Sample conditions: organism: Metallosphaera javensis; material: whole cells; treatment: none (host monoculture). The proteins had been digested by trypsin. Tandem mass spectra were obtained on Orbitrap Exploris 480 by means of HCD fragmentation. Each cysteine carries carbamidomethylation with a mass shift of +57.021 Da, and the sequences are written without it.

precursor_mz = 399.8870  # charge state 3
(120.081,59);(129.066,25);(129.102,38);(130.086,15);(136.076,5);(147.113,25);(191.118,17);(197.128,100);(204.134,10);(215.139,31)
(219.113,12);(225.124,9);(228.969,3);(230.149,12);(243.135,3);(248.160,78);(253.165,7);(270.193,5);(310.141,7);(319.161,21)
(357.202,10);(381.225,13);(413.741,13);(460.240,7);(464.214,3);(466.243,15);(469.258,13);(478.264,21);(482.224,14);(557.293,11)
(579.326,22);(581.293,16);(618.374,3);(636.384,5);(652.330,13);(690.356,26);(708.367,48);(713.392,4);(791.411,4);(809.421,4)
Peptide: EIEIRPPDTK
Probability: 99%
Explained intensity: 42%; Bonds covered: 7 of 9; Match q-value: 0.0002; Measured neutral mass: 1196.639 Da
Peak annotations:
m/z 147.113: y1
m/z 248.160: y2
m/z 460.240: y4
m/z 557.293: y5
m/z 713.392: y6
m/z 357.202: y6++
m/z 413.741: y7++
m/z 478.264: y8++
m/z 243.135: b2
m/z 129.102: y1-H2O
m/z 130.086: y1-NH3
m/z 230.149: y2-H2O
m/z 469.258: y8-H2O++
m/z 225.124: b2-H2O
m/z 215.139: a2
m/z 310.141: internal PPD
m/z 466.243: internal RPPD